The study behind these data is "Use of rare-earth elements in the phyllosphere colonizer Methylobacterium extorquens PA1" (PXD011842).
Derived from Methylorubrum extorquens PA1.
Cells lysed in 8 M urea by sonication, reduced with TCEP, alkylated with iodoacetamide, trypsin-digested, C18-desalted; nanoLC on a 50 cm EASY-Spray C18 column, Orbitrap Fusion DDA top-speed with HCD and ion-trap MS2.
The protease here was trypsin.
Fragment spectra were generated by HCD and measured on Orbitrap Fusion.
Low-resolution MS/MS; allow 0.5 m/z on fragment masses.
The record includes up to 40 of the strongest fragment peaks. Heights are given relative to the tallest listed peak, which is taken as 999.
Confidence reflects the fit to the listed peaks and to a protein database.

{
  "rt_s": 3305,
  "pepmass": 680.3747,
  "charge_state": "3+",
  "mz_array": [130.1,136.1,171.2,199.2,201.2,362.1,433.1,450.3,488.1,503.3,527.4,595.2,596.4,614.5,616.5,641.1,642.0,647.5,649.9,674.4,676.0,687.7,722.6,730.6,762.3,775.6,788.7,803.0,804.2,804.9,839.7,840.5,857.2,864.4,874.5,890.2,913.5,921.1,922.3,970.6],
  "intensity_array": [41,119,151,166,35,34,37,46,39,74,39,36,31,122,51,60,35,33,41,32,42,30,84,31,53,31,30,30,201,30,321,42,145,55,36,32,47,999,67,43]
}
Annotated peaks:
130.1 → y1-NH3
136.1 → immonium Y
171.2 → a2
199.2 → b2
362.1 → b3
433.1 → b4
488.1 → y8++
503.3 → y4
596.4 → b5
614.5 → y15+++
616.5 → y5
687.7 → y6
722.6 → y12++
804.2 → y13++
839.7 → y14++
921.1 → y15++
970.6 → y16++
Suggested sequence: VVYAYSRPEWTALVTRK (near certain)
PTMs: none | Precursor error: +1.1 ppm | Matched intensity: 71% | Bonds covered: 9 of 16 | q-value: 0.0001 | Stretches of unproven order: S6-E9, W10-T11, V14-K17